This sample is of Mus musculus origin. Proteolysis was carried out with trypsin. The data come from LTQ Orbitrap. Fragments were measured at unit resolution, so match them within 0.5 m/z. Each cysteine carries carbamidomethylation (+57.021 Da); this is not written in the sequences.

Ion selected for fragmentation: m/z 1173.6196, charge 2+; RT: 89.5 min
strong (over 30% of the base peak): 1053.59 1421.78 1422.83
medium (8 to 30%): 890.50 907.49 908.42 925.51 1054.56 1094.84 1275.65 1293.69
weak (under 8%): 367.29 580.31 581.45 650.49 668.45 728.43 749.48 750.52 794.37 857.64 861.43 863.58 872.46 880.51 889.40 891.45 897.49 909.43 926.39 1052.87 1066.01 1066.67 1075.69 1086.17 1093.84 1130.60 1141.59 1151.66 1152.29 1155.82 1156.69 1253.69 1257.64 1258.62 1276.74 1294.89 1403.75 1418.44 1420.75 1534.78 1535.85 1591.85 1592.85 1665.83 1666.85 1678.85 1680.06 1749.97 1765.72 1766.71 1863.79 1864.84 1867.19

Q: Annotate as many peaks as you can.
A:
367.29	y3
580.31	b7-NH3
581.45	y5
728.43	y6
794.37	b10-H2O
857.64	y7
897.49	a11
907.49	b11-H2O
925.51	b11
926.39	b11 13C
1053.59	y9
1054.56	y9 13C
1066.01	y21++
1094.84	y22++
1253.69	y11
1275.65	b15-H2O
1293.69	b15
1294.89	b15 13C
1403.75	y13-H2O
1421.78	y13
1422.83	y13 13C
1534.78	y14
1535.85	y14 13C
1591.85	y15
1592.85	y15 13C
1678.85	y16
1749.97	y17

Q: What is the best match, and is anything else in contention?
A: ASGPGLNASGIPASLPVEFTIDAR[Label:13C(6)] - 99%

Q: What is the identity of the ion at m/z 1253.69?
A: m/z: 1253.69 | Ion: y11 | Description: the last 11 residues (SLPVEFTIDAR), charge 1+

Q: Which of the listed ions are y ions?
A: y3, y5, y6, y7, y9, y11, y13, y14, y15, y16, y17, y21 and y22.

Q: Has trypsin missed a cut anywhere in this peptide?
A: Count: 0.

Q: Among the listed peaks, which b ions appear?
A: b11 and b15.